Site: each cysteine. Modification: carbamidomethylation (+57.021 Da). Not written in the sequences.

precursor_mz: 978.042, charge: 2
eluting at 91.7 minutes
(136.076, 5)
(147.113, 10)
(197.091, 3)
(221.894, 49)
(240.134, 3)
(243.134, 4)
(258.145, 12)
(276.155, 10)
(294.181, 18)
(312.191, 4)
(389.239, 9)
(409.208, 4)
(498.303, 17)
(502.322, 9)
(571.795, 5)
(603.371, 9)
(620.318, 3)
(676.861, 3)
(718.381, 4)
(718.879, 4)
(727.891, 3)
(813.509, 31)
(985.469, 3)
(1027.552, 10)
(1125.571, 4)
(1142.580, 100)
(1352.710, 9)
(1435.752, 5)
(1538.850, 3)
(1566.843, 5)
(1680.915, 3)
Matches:
1. LRIDQTSNVDPLTLLEK (99%)
Backbone bonds with an ion: 9 of 16
Protein's organism: Cajanus cajan
Observed mass: 1954.069 Da
Order taken from the database: L1-D4, Q5-V9
Matched peaks: {"y1 +K": 147.113, "y2 +E": 276.155, "y3 +L": 389.239, "y4 +L": 502.322, "y5 +T": 603.371, "y7 +PL": 813.509, "b4": 498.303, "b9": 1027.552, "b10 +D": 1142.580, "b10++": 571.795, "b11++ +P": 620.318, "b12 +L": 1352.710, "b12++": 676.861, "b14 +TL": 1566.843, "y2-H2O": 258.145, "b13-H2O": 1435.752, "b13-H2O++": 718.381, "b13-NH3++": 718.879, "a14": 1538.850, "LE internal": 243.134, "PLT-H2O internal": 294.181, "PLT internal": 312.191}

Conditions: The sample material stems from Cajanus cajan. Sample conditions: material: leaf. Protease for the digest: trypsin. The measurements were made on Q Exactive HF.